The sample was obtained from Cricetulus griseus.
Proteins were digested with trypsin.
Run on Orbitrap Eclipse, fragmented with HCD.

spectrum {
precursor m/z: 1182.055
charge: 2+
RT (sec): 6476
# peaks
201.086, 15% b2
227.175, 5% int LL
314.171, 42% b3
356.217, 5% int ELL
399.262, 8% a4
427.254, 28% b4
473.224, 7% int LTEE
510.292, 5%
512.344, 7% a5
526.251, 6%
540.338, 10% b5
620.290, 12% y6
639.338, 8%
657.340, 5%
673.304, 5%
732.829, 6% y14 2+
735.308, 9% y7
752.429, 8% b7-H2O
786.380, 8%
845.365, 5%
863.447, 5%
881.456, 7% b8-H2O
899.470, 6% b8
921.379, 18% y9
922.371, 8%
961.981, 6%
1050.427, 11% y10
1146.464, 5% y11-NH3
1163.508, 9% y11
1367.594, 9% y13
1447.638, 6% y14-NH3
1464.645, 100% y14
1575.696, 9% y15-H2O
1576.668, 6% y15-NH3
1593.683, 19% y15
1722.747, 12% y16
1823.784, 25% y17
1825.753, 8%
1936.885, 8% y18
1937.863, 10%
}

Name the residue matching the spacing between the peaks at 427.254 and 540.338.
The step is 113.084; leucine or isoleucine (L/I) has residue mass 113.084 and matches it.

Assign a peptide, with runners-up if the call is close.
AELLLTEEPGFLEGEDGEDTAK (99%)

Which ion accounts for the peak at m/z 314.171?
That's b3 at m/z 314.171, in other words the first 3 residues (AEL), charge 1+.

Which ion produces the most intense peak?
The peak at m/z 1464.645 belongs to y14, i.e. the last 14 residues (PGFLEGEDGEDTAK), charge 1+.

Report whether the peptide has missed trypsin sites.
No.

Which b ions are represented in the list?
b2, b3, b4, b5 and b8.